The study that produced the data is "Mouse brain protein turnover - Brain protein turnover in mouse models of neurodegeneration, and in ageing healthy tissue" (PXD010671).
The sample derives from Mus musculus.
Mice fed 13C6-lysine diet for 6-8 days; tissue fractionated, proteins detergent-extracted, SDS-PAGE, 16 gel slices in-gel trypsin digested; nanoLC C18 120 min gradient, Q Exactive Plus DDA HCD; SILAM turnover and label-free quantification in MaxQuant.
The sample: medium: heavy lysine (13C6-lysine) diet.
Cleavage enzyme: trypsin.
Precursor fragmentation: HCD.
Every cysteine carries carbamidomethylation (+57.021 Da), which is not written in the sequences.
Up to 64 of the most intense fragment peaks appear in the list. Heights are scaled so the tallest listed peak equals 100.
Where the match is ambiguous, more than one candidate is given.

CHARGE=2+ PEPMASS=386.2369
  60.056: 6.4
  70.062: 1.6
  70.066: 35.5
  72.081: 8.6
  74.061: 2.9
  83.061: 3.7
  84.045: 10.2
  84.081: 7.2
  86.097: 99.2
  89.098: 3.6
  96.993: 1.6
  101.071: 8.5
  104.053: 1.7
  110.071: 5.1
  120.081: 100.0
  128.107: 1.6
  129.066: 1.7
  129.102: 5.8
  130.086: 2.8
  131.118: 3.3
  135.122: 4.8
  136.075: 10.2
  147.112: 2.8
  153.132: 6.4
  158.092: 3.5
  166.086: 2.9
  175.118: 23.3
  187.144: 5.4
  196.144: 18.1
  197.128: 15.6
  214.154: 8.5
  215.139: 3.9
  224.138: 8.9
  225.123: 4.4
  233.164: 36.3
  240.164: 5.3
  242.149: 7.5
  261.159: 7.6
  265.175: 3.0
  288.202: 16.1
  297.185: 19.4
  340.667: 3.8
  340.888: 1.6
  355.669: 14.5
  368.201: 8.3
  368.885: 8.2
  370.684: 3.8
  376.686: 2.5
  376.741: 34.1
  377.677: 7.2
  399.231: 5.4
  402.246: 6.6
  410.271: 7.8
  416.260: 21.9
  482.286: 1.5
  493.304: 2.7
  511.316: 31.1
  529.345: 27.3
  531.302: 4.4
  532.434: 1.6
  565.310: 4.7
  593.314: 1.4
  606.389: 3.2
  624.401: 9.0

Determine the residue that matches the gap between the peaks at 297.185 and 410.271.
The spacing comes out at 113.086. That corresponds to leucine or isoleucine (L/I), residue mass 113.084.

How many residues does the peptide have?
A total of 7 residues.

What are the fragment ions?
y1 153.132
y2 240.164
y3 297.185
y4 410.271
y5 511.316
y6 624.401
b2 261.159
y1-H2O 135.122
y5-H2O 493.304
y6-H2O 606.389
a2 233.164
internal LT-CO 187.144
internal LT-H2O 197.128
internal LT 215.139
imm. T 74.061
imm. L/I 86.097
imm. F 120.081

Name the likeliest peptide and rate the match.
1. FLTLGSK[+6.0201] - 99%

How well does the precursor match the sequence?
theoretical_mz=386.2390; error=-5.3 ppm.

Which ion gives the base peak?
m/z 120.081 is identified as imm. F, representing the immonium ion of phenylalanine.

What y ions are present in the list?
y1, y2, y3, y4, y5 and y6.

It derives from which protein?
Band 4.1-like protein 2 (Epb41l2, O70318), residues 501 to 507; number of other genes with the same peptide: 2.